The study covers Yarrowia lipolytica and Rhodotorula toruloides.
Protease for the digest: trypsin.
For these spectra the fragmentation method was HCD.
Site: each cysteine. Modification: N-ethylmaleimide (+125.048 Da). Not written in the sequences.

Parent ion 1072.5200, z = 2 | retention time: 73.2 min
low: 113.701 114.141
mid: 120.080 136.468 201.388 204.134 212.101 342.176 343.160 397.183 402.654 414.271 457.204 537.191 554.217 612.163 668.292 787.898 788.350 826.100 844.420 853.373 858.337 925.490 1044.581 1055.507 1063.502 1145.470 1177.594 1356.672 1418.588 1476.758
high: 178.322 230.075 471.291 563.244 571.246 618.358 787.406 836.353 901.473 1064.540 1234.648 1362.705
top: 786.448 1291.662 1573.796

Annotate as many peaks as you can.
* 786.448 = y8
* 1573.796 = y16
* 1291.662 = y13
* 471.291 = y5
* 787.406 = y16++
* 901.473 = y9
* 1064.540 = y10
* 1362.705 = y14
* 618.358 = y6
* 571.246 = b5
* 230.075 = b2
* 836.353 = b8-NH3
* 1234.648 = y12
* 554.217 = b5-NH3
* 414.271 = y4
* 1063.502 = precursor-H2O++
* 457.204 = b4
* 342.176 = int. NLN
* 397.183 = int. NPNA
* 204.134 = y2
* 1476.758 = y15
* 844.420 = y17++
* 853.373 = b8
* 212.101 = int. NP
* 668.292 = b6
* 343.160 = b3
* 120.080 = immonium F

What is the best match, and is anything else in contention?
DNLNNPNAGGLYDPAFGPLGK, secure